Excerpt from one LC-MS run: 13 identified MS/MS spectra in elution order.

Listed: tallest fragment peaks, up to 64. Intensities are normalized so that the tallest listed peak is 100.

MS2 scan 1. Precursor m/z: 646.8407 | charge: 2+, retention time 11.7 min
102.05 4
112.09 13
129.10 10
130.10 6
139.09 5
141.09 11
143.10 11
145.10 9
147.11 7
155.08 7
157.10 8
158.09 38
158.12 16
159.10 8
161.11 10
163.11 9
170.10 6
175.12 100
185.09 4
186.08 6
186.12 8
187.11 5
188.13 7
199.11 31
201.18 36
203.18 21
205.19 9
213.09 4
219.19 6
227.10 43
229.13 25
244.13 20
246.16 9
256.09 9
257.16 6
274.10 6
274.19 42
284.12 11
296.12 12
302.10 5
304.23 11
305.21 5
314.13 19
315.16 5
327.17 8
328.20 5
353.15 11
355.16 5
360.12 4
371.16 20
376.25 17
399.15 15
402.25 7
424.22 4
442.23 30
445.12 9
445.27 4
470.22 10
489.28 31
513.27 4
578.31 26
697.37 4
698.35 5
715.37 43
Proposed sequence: (+304.21)-ASDPESGVAR (confident)
Neutral mass: 1291.667 Da
Annotation:
102.05 4 immonium E
112.09 13 immonium R-NH3
129.10 10 unknown
130.10 6 unknown
139.09 5 unknown
141.09 11 unknown
143.10 11 unknown
145.10 9 unknown
147.11 7 unknown
155.08 7 unknown
157.10 8 unknown
158.09 38 y1-NH3
158.12 16 unknown
159.10 8 unknown
161.11 10 unknown
163.11 9 unknown
170.10 6 unknown
175.12 100 y1
185.09 4 unknown
186.08 6 unknown
186.12 8 unknown
187.11 5 unknown
188.13 7 unknown
199.11 31 unknown
201.18 36 unknown
203.18 21 unknown
205.19 9 unknown
213.09 4 unknown
219.19 6 unknown
227.10 43 unknown
229.13 25 y2-NH3
244.13 20 internal SGV
246.16 9 y2
256.09 9 internal ESG-H2O
257.16 6 unknown
274.10 6 internal ESG
274.19 42 unknown
284.12 11 unknown
296.12 12 internal PES-H2O
302.10 5 unknown
304.23 11 unknown
305.21 5 intact tag
314.13 19 internal PES
315.16 5 internal SGVA
327.17 8 unknown
328.20 5 y3-NH3
353.15 11 unknown
355.16 5 unknown
360.12 4 unknown
371.16 20 internal PESG
376.25 17 b1
399.15 15 unknown
402.25 7 y4
424.22 4 unknown
442.23 30 unknown
445.12 9 unknown
445.27 4 b2-H2O
470.22 10 internal PESGV
489.28 31 y5
513.27 4 unknown
578.31 26 b3
697.37 4 y7-H2O
698.35 5 y7-NH3
715.37 43 y7

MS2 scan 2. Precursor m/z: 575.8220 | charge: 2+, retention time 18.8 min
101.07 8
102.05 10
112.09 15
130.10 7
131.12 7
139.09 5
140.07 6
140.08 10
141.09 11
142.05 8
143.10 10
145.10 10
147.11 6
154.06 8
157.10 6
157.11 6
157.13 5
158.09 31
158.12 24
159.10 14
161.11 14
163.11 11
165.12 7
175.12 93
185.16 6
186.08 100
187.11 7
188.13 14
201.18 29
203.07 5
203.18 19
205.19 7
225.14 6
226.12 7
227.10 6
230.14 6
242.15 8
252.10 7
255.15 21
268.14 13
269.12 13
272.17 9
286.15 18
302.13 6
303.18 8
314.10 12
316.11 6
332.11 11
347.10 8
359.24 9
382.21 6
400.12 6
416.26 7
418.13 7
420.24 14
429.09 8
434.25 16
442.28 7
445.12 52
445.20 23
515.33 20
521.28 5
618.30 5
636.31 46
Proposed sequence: (+304.21)-ESDVLQR (confident)
Neutral mass: 1149.629 Da
Annotation:
101.07 8 immonium Q
102.05 10 immonium E
112.09 15 immonium R-NH3
130.10 7 unknown
131.12 7 unknown
139.09 5 unknown
140.07 6 unknown
140.08 10 unknown
141.09 11 unknown
142.05 8 unknown
143.10 10 unknown
145.10 10 unknown
147.11 6 unknown
154.06 8 unknown
157.10 6 unknown
157.11 6 y1-H2O
157.13 5 unknown
158.09 31 y1-NH3
158.12 24 unknown
159.10 14 unknown
161.11 14 unknown
163.11 11 unknown
165.12 7 unknown
175.12 93 y1
185.16 6 unknown
186.08 100 unknown
187.11 7 unknown
188.13 14 unknown
201.18 29 unknown
203.07 5 unknown
203.18 19 unknown
205.19 7 unknown
225.14 6 unknown
226.12 7 unknown
227.10 6 unknown
230.14 6 unknown
242.15 8 unknown
252.10 7 unknown
255.15 21 unknown
268.14 13 unknown
269.12 13 unknown
272.17 9 unknown
286.15 18 y2-NH3
302.13 6 internal SDV
303.18 8 y2
314.10 12 unknown
316.11 6 unknown
332.11 11 unknown
347.10 8 unknown
359.24 9 unknown
382.21 6 unknown
400.12 6 unknown
416.26 7 y3
418.13 7 unknown
420.24 14 unknown
429.09 8 unknown
434.25 16 b1
442.28 7 unknown
445.12 52 unknown
445.20 23 unknown
515.33 20 y4
521.28 5 b2
618.30 5 b3-H2O
636.31 46 b3

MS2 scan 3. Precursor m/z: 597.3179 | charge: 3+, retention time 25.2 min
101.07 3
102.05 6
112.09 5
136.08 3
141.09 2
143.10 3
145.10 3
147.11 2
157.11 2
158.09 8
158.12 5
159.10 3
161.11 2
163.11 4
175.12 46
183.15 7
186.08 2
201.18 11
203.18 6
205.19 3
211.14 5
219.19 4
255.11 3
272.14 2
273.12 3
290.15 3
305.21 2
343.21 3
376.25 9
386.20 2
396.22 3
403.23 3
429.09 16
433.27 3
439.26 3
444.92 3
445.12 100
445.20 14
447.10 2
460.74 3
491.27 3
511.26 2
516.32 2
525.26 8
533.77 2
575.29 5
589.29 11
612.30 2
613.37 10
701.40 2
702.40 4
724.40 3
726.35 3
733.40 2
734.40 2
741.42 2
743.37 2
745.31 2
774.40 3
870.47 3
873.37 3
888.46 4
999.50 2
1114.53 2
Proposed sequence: (+304.21)-AGSRDEEQPLLDR (confident)
Neutral mass: 1788.932 Da
Annotation:
101.07 3 immonium Q
102.05 6 immonium E
112.09 5 immonium R-NH3
136.08 3 unknown
141.09 2 unknown
143.10 3 unknown
145.10 3 unknown
147.11 2 unknown
157.11 2 y1-H2O
158.09 8 y1-NH3
158.12 5 unknown
159.10 3 unknown
161.11 2 unknown
163.11 4 unknown
175.12 46 y1
183.15 7 unknown
186.08 2 unknown
201.18 11 unknown
203.18 6 unknown
205.19 3 unknown
211.14 5 unknown
219.19 4 unknown
255.11 3 unknown
272.14 2 y2-H2O
273.12 3 y2-NH3
290.15 3 y2
305.21 2 intact tag
343.21 3 unknown
376.25 9 b1
386.20 2 y3-NH3
396.22 3 b5(2+)
403.23 3 y3
429.09 16 unknown
433.27 3 b2
439.26 3 internal PLLD
444.92 3 unknown
445.12 100 unknown
445.20 14 unknown
447.10 2 unknown
460.74 3 b6(2+)
491.27 3 unknown
511.26 2 unknown
516.32 2 y4
525.26 8 b7(2+)
533.77 2 unknown
575.29 5 unknown
589.29 11 b8(2+)
612.30 2 unknown
613.37 10 y5
701.40 2 unknown
702.40 4 unknown
724.40 3 y6-NH3
726.35 3 unknown
733.40 2 unknown
734.40 2 unknown
741.42 2 y6
743.37 2 unknown
745.31 2 unknown
774.40 3 b5-NH3
870.47 3 y7
873.37 3 unknown
888.46 4 unknown
999.50 2 y8
1114.53 2 y9

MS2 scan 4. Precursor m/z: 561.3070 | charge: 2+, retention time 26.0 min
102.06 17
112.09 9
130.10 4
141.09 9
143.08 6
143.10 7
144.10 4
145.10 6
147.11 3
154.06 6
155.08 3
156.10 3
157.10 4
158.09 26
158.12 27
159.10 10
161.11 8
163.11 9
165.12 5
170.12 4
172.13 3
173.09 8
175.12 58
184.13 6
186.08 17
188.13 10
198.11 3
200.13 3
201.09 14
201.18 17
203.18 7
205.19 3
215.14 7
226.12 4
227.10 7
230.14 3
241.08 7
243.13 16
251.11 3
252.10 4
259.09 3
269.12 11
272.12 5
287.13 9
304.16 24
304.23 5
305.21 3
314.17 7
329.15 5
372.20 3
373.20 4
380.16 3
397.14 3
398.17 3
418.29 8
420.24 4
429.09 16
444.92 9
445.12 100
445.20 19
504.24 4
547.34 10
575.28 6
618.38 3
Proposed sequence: (+304.21)-LEAAEER (confident)
Neutral mass: 1120.599 Da
Annotation:
102.06 17 immonium E
112.09 9 immonium R-NH3
130.10 4 unknown
141.09 9 unknown
143.08 6 unknown
143.10 7 unknown
144.10 4 unknown
145.10 6 unknown
147.11 3 unknown
154.06 6 unknown
155.08 3 unknown
156.10 3 unknown
157.10 4 unknown
158.09 26 y1-NH3
158.12 27 unknown
159.10 10 unknown
161.11 8 unknown
163.11 9 unknown
165.12 5 unknown
170.12 4 unknown
172.13 3 unknown
173.09 8 unknown
175.12 58 y1
184.13 6 unknown
186.08 17 unknown
188.13 10 unknown
198.11 3 unknown
200.13 3 unknown
201.09 14 unknown
201.18 17 unknown
203.18 7 unknown
205.19 3 unknown
215.14 7 unknown
226.12 4 unknown
227.10 7 unknown
230.14 3 unknown
241.08 7 unknown
243.13 16 unknown
251.11 3 unknown
252.10 4 unknown
259.09 3 unknown
269.12 11 unknown
272.12 5 internal EAA
287.13 9 y2-NH3
304.16 24 y2
304.23 5 unknown
305.21 3 intact tag
314.17 7 unknown
329.15 5 unknown
372.20 3 unknown
373.20 4 unknown
380.16 3 unknown
397.14 3 unknown
398.17 3 unknown
418.29 8 b1
420.24 4 unknown
429.09 16 unknown
444.92 9 unknown
445.12 100 unknown
445.20 19 unknown
504.24 4 y4
547.34 10 b2
575.28 6 y5
618.38 3 b3

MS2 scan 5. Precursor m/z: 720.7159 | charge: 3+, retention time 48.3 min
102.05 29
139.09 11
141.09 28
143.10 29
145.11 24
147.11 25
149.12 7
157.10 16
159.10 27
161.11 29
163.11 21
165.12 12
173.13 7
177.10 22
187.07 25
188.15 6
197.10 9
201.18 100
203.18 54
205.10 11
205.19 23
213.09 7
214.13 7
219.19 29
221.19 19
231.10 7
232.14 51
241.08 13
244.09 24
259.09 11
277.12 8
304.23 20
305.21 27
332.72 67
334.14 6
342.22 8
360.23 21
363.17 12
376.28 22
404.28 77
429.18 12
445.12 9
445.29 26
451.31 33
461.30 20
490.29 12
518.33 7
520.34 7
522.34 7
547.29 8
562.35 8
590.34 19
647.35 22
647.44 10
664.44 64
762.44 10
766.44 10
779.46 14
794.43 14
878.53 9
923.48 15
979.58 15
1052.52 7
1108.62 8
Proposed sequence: (+304.21)-VGEGFEEETVDGRK(+304.21) (confident)
Neutral mass: 2159.126 Da
Annotation:
102.05 29 immonium E
139.09 11 unknown
141.09 28 unknown
143.10 29 unknown
145.11 24 unknown
147.11 25 unknown
149.12 7 unknown
157.10 16 unknown
159.10 27 unknown
161.11 29 unknown
163.11 21 unknown
165.12 12 unknown
173.13 7 unknown
177.10 22 unknown
187.07 25 unknown
188.15 6 unknown
197.10 9 unknown
201.18 100 unknown
203.18 54 unknown
205.10 11 unknown
205.19 23 unknown
213.09 7 unknown
214.13 7 unknown
219.19 29 unknown
221.19 19 unknown
231.10 7 unknown
232.14 51 unknown
241.08 13 unknown
244.09 24 internal GEG
259.09 11 unknown
277.12 8 unknown
304.23 20 unknown
305.21 27 intact tag
332.72 67 y3(2+)
334.14 6 internal EGF
342.22 8 unknown
360.23 21 unknown
363.17 12 unknown
376.28 22 a1
404.28 77 b1
429.18 12 unknown
445.12 9 unknown
445.29 26 unknown
451.31 33 y1
461.30 20 b2
490.29 12 y6(2+)
518.33 7 unknown
520.34 7 unknown
522.34 7 unknown
547.29 8 unknown
562.35 8 a3
590.34 19 b3
647.35 22 unknown
647.44 10 unknown
664.44 64 y3
762.44 10 y4-NH3
766.44 10 a5
779.46 14 y4
794.43 14 b5
878.53 9 y5
923.48 15 b6
979.58 15 y6
1052.52 7 b7
1108.62 8 y7

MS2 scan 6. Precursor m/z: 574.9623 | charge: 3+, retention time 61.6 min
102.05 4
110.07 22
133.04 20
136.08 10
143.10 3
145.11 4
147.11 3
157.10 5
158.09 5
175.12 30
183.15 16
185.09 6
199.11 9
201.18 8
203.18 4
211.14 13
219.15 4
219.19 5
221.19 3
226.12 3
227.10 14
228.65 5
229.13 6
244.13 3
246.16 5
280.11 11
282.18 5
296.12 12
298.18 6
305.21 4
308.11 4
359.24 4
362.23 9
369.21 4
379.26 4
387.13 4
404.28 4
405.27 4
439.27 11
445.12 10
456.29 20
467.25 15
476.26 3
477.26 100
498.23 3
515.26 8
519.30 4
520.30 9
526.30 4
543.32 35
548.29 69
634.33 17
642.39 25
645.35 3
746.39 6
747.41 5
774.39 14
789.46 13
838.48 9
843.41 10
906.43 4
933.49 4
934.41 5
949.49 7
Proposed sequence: (+304.21)-GDAPEC(+57.02)FVSPLAR (confident)
Neutral mass: 1721.865 Da
Annotation:
102.05 4 immonium E
110.07 22 unknown
133.04 20 immonium C(cam)
136.08 10 unknown
143.10 3 unknown
145.11 4 unknown
147.11 3 unknown
157.10 5 internal SP-CO
158.09 5 y1-NH3
175.12 30 y1
183.15 16 internal PL-CO
185.09 6 internal SP
199.11 9 internal PE-CO
201.18 8 unknown
203.18 4 unknown
211.14 13 internal PL
219.15 4 unknown
219.19 5 unknown
221.19 3 unknown
226.12 3 unknown
227.10 14 internal PE
228.65 5 y4(2+)
229.13 6 y2-NH3
244.13 3 unknown
246.16 5 y2
280.11 11 internal C(+57.02)F-CO
282.18 5 internal PLA
296.12 12 unknown
298.18 6 internal SPL
305.21 4 intact tag
308.11 4 internal C(+57.02)F
359.24 4 y3
362.23 9 b1
369.21 4 internal SPLA
379.26 4 unknown
387.13 4 internal PEC(+57.02)
404.28 4 unknown
405.27 4 unknown
439.27 11 y4-NH3
445.12 10 unknown
456.29 20 y4
467.25 15 unknown
476.26 3 unknown
477.26 100 b2
498.23 3 unknown
515.26 8 unknown
519.30 4 unknown
520.30 9 a3
526.30 4 y5-NH3
543.32 35 y5
548.29 69 b3
634.33 17 unknown
642.39 25 y6
645.35 3 b4
746.39 6 a5
747.41 5 unknown
774.39 14 b5
789.46 13 y7
838.48 9 unknown
843.41 10 unknown
906.43 4 unknown
933.49 4 unknown
934.41 5 unknown
949.49 7 y8

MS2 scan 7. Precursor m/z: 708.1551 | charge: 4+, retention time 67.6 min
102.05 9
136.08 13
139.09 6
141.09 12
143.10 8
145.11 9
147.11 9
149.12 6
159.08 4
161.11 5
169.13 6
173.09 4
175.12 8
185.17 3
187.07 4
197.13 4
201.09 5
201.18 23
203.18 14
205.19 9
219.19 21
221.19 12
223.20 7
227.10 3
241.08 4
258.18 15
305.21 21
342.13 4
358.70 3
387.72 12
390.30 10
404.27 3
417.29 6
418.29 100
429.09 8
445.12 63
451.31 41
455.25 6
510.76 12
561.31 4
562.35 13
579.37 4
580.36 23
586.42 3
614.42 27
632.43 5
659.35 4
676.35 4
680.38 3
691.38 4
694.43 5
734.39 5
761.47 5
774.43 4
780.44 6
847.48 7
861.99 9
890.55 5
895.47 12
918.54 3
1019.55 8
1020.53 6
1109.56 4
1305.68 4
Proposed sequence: (+304.21)-IPVPEDK(+304.21)YTALVDAEEK(+304.21) (confident)
Neutral mass: 2828.591 Da
Annotation:
102.05 9 immonium E
136.08 13 immonium Y
139.09 6 unknown
141.09 12 unknown
143.10 8 unknown
145.11 9 unknown
147.11 9 unknown
149.12 6 unknown
159.08 4 unknown
161.11 5 unknown
169.13 6 unknown
173.09 4 unknown
175.12 8 unknown
185.17 3 unknown
187.07 4 unknown
197.13 4 unknown
201.09 5 unknown
201.18 23 unknown
203.18 14 unknown
205.19 9 unknown
219.19 21 unknown
221.19 12 unknown
223.20 7 unknown
227.10 3 unknown
241.08 4 unknown
258.18 15 unknown
305.21 21 intact tag
342.13 4 internal PED
358.70 3 unknown
387.72 12 unknown
390.30 10 a1
404.27 3 unknown
417.29 6 unknown
418.29 100 b1
429.09 8 unknown
445.12 63 unknown
451.31 41 y1
455.25 6 unknown
510.76 12 unknown
561.31 4 unknown
562.35 13 y2-H2O
579.37 4 unknown
580.36 23 y2
586.42 3 a3
614.42 27 b3
632.43 5 unknown
659.35 4 unknown
676.35 4 unknown
680.38 3 unknown
691.38 4 y3-H2O
694.43 5 unknown
734.39 5 unknown
761.47 5 unknown
774.43 4 internal PEDK(+304.21)
780.44 6 y4
847.48 7 unknown
861.99 9 b10(2+)
890.55 5 unknown
895.47 12 y5
918.54 3 b11(2+)
1019.55 8 unknown
1020.53 6 unknown
1109.56 4 unknown
1305.68 4 unknown

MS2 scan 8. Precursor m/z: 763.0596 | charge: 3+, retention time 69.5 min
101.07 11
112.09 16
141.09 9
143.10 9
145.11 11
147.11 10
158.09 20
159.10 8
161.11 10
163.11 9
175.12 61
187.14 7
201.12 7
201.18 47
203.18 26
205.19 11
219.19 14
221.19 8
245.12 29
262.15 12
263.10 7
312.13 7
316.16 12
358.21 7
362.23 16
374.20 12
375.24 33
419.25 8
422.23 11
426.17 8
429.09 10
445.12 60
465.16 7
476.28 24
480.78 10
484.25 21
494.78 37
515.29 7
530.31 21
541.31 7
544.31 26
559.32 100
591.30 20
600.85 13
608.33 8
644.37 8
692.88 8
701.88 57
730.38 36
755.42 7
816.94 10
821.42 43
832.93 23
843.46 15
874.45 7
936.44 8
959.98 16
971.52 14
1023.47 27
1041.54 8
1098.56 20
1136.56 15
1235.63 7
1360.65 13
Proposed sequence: (+304.21)-GGGDRLQVISDFDM(+15.99)TLSR (confident)
Neutral mass: 2286.157 Da
Annotation:
101.07 11 immonium Q
112.09 16 immonium R-NH3
141.09 9 unknown
143.10 9 unknown
145.11 11 unknown
147.11 10 unknown
158.09 20 y1-NH3
159.10 8 unknown
161.11 10 unknown
163.11 9 unknown
175.12 61 y1
187.14 7 unknown
201.12 7 internal IS
201.18 47 unknown
203.18 26 unknown
205.19 11 unknown
219.19 14 unknown
221.19 8 unknown
245.12 29 y2-NH3
262.15 12 y2
263.10 7 internal DF
312.13 7 unknown
316.16 12 unknown
358.21 7 y3-NH3
362.23 16 b1
374.20 12 b5(2+)
375.24 33 y3
419.25 8 b2
422.23 11 b6-NH3(2+)
426.17 8 unknown
429.09 10 unknown
445.12 60 unknown
465.16 7 internal SDFD
476.28 24 b3
480.78 10 unknown
484.25 21 unknown
494.78 37 b7(2+)
515.29 7 unknown
530.31 21 unknown
541.31 7 unknown
544.31 26 b8(2+)
559.32 100 y5-CH4SO
591.30 20 b4
600.85 13 b9(2+)
608.33 8 unknown
644.37 8 b10(2+)
692.88 8 b11-H2O(2+)
701.88 57 b11(2+)
730.38 36 b5-NH3
755.42 7 unknown
816.94 10 unknown
821.42 43 y7-CH4SO
832.93 23 b13(2+)
843.46 15 b6-NH3
874.45 7 unknown
936.44 8 y8-CH4SO
959.98 16 unknown
971.52 14 b7-NH3
1023.47 27 y9-CH4SO
1041.54 8 unknown
1098.56 20 unknown
1136.56 15 y10-CH4SO
1235.63 7 y11-CH4SO
1360.65 13 unknown

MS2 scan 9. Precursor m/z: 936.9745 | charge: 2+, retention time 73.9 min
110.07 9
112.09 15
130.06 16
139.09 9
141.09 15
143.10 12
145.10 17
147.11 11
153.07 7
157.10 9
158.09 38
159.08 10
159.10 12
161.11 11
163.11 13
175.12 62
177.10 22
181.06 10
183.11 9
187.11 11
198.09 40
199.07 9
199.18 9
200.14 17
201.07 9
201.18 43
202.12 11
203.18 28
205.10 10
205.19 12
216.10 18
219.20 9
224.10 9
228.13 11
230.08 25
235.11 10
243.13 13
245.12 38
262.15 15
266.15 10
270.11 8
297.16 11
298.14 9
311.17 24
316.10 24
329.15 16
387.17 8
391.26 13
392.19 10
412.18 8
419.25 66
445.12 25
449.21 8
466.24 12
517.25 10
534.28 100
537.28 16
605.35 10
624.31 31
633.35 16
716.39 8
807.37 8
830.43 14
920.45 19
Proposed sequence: (+304.21)-NDVM(+15.99)NLLESAGFSR (confident)
Neutral mass: 1871.934 Da
Annotation:
110.07 9 unknown
112.09 15 immonium R-NH3
130.06 16 unknown
139.09 9 unknown
141.09 15 unknown
143.10 12 unknown
145.10 17 unknown
147.11 11 unknown
153.07 7 unknown
157.10 9 unknown
158.09 38 y1-NH3
159.08 10 unknown
159.10 12 unknown
161.11 11 unknown
163.11 13 unknown
175.12 62 y1
177.10 22 unknown
181.06 10 unknown
183.11 9 unknown
187.11 11 unknown
198.09 40 internal SAG-H2O
199.07 9 unknown
199.18 9 unknown
200.14 17 unknown
201.07 9 unknown
201.18 43 unknown
202.12 11 unknown
203.18 28 unknown
205.10 10 unknown
205.19 12 unknown
216.10 18 internal SAG
219.20 9 unknown
224.10 9 unknown
228.13 11 unknown
230.08 25 unknown
235.11 10 unknown
243.13 13 unknown
245.12 38 y2-NH3
262.15 15 y2
266.15 10 unknown
270.11 8 unknown
297.16 11 unknown
298.14 9 unknown
311.17 24 unknown
316.10 24 unknown
329.15 16 unknown
387.17 8 unknown
391.26 13 a1
392.19 10 y3-NH3
412.18 8 unknown
419.25 66 b1
445.12 25 unknown
449.21 8 y4-NH3
466.24 12 y4
517.25 10 b2-NH3
534.28 100 b2
537.28 16 y5
605.35 10 a3
624.31 31 y6
633.35 16 b3
716.39 8 b4-CH4SO
807.37 8 unknown
830.43 14 b5-CH4SO
920.45 19 unknown

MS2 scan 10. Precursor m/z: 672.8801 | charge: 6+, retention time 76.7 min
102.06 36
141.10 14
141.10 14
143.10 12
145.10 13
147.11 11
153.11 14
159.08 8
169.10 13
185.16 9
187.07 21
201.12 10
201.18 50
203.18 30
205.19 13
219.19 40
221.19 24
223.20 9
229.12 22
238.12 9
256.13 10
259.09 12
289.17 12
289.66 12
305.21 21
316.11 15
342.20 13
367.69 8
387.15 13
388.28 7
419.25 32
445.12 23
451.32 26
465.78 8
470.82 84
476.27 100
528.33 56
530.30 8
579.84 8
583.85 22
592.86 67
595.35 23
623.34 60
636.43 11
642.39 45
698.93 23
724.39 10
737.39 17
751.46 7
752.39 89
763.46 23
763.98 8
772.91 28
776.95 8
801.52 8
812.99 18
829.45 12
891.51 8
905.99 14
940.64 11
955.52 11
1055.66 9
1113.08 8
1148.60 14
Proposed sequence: (+304.21)-NGFEPASLK(+304.21)EEVGEEAIVELVENGK(+304.21)K(+304.21) (probable)
Neutral mass: 4031.237 Da
Annotation:
102.06 36 immonium E
141.10 14 unknown
141.10 14 unknown
143.10 12 unknown
145.10 13 unknown
147.11 11 unknown
153.11 14 unknown
159.08 8 unknown
169.10 13 unknown
185.16 9 unknown
187.07 21 unknown
201.12 10 unknown
201.18 50 unknown
203.18 30 unknown
205.19 13 unknown
219.19 40 unknown
221.19 24 unknown
223.20 9 unknown
229.12 22 unknown
238.12 9 internal PAS-H2O
256.13 10 internal PAS
259.09 12 unknown
289.17 12 unknown
289.66 12 unknown
305.21 21 intact tag
316.11 15 internal GEE
342.20 13 internal IVE
367.69 8 unknown
387.15 13 internal GEEA
388.28 7 unknown
419.25 32 b1
445.12 23 unknown
451.32 26 y1
465.78 8 unknown
470.82 84 y3(2+)
476.27 100 b2
528.33 56 unknown
530.30 8 unknown
579.84 8 unknown
583.85 22 y5-NH3(2+)
592.86 67 unknown
595.35 23 a3
623.34 60 b3
636.43 11 unknown
642.39 45 unknown
698.93 23 unknown
724.39 10 a4
737.39 17 unknown
751.46 7 unknown
752.39 89 b4
763.46 23 unknown
763.98 8 unknown
772.91 28 unknown
776.95 8 b9(2+)
801.52 8 internal PASLK(+304.21)
812.99 18 unknown
829.45 12 unknown
891.51 8 unknown
905.99 14 b11(2+)
940.64 11 y3
955.52 11 b12(2+)
1055.66 9 unknown
1113.08 8 b15(2+)
1148.60 14 b16(2+)

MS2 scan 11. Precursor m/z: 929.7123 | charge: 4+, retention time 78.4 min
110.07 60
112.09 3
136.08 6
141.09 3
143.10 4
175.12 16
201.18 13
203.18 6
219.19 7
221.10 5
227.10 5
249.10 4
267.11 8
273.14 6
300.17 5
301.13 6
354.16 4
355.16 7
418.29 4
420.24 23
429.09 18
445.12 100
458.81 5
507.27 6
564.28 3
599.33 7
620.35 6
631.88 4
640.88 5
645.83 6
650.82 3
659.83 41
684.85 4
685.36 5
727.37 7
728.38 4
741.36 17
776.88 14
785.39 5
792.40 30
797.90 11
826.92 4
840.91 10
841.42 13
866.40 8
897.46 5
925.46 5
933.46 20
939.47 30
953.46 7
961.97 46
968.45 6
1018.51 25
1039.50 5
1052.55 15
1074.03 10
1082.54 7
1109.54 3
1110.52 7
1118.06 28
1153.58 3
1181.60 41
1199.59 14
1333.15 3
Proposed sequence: (+304.21)-DSLGDFIEHYAQLGPSSPEQLAAGAEEGGGPRR (confident)
Neutral mass: 3714.820 Da
Annotation:
110.07 60 immonium H
112.09 3 immonium R-NH3
136.08 6 immonium Y
141.09 3 unknown
143.10 4 unknown
175.12 16 y1
201.18 13 unknown
203.18 6 unknown
219.19 7 unknown
221.10 5 unknown
227.10 5 internal PE
249.10 4 internal EH-H2O
267.11 8 internal EH
273.14 6 internal HY-CO
300.17 5 y6(2+)
301.13 6 internal HY
354.16 4 unknown
355.16 7 internal PEQ
418.29 4 unknown
420.24 23 b1
429.09 18 unknown
445.12 100 unknown
458.81 5 unknown
507.27 6 b2
564.28 3 y12(2+)
599.33 7 y6
620.35 6 b3
631.88 4 unknown
640.88 5 unknown
645.83 6 unknown
650.82 3 b9-H2O(2+)
659.83 41 b9(2+)
684.85 4 y14(2+)
685.36 5 y14(2+)+i
727.37 7 unknown
728.38 4 y7
741.36 17 b10(2+)
776.88 14 b11(2+)
785.39 5 unknown
792.40 30 b5
797.90 11 y16(2+)
826.92 4 unknown
840.91 10 b12(2+)
841.42 13 y17(2+)
866.40 8 unknown
897.46 5 b13(2+)
925.46 5 prec-NH3(4+)
933.46 20 y19(2+)
939.47 30 b6
953.46 7 y20-NH3(2+)
961.97 46 y20(2+)
968.45 6 y10-NH3
1018.51 25 y21(2+)
1039.50 5 y11-NH3
1052.55 15 b7
1074.03 10 y22-NH3(2+)
1082.54 7 y22(2+)
1109.54 3 y12-H2O
1110.52 7 y12-NH3
1118.06 28 y23(2+)
1153.58 3 unknown
1181.60 41 b8
1199.59 14 y24(2+)
1333.15 3 unknown

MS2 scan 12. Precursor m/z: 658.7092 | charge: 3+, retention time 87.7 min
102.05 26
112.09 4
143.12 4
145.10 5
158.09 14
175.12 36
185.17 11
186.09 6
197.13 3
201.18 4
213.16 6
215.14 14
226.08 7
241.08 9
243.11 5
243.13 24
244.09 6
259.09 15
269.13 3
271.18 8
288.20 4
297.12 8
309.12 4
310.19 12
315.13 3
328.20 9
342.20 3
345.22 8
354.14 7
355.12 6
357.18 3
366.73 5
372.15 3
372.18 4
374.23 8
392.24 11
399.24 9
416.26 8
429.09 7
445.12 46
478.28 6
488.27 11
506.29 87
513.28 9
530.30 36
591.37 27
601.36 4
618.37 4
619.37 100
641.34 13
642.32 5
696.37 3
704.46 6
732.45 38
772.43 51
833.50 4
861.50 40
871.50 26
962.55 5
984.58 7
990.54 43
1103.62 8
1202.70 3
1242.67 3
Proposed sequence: (+304.21)-SNLLEELVLENAGLR (confident)
Neutral mass: 1973.106 Da
Annotation:
102.05 26 immonium E
112.09 4 immonium R-NH3
143.12 4 unknown
145.10 5 unknown
158.09 14 y1-NH3
175.12 36 y1
185.17 11 internal LV-CO
186.09 6 internal NA
197.13 3 unknown
201.18 4 unknown
213.16 6 internal LV
215.14 14 internal LE-CO
226.08 7 internal EN-H2O
241.08 9 internal EE-H2O
243.11 5 internal NAG
243.13 24 internal LE
244.09 6 internal EN
259.09 15 internal EE
269.13 3 unknown
271.18 8 y2-NH3
288.20 4 y2
297.12 8 internal ENA-H2O
309.12 4 unknown
310.19 12 unknown
315.13 3 internal ENA
328.20 9 y3-NH3
342.20 3 internal ELV
345.22 8 y3
354.14 7 unknown
355.12 6 unknown
357.18 3 internal LEN
366.73 5 unknown
372.15 3 internal ENAG
372.18 4 internal LEE
374.23 8 unknown
392.24 11 b1
399.24 9 y4-NH3
416.26 8 y4
429.09 7 unknown
445.12 46 unknown
478.28 6 unknown
488.27 11 b2-H2O
506.29 87 b2
513.28 9 y5-NH3
530.30 36 y5
591.37 27 a3
601.36 4 b3-H2O
618.37 4 unknown
619.37 100 b3
641.34 13 y6-H2O
642.32 5 y6-NH3
696.37 3 unknown
704.46 6 a4
732.45 38 b4
772.43 51 y7
833.50 4 a5
861.50 40 b5
871.50 26 y8
962.55 5 a6
984.58 7 y9
990.54 43 b6
1103.62 8 b7
1202.70 3 b8
1242.67 3 y11

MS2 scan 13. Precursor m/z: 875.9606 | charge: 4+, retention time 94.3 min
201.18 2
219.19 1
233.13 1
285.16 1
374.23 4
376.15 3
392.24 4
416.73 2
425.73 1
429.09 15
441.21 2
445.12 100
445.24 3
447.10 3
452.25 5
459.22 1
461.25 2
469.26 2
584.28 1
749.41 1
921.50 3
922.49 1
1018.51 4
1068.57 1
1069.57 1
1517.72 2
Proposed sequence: (+304.21)-SPPYTAFLGNLPYDVTEDSIK(+304.21)DFFR (probable)
Neutral mass: 3499.813 Da
Annotation:
201.18 2 unknown
219.19 1 unknown
233.13 1 unknown
285.16 1 unknown
374.23 4 unknown
376.15 3 unknown
392.24 4 b1
416.73 2 unknown
425.73 1 unknown
429.09 15 unknown
441.21 2 unknown
445.12 100 unknown
445.24 3 unknown
447.10 3 unknown
452.25 5 unknown
459.22 1 unknown
461.25 2 unknown
469.26 2 y3
584.28 1 y4
749.41 1 b4
921.50 3 b6
922.49 1 b6+i
1018.51 4 y14(2+)
1068.57 1 b7
1069.57 1 b7+i
1517.72 2 unknown

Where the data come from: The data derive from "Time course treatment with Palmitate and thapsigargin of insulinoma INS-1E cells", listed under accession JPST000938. Taxon: Rattus rattus. The proteins were cleaved with trypsin. Instrument and fragmentation method: LTQ Orbitrap Velos, HCD.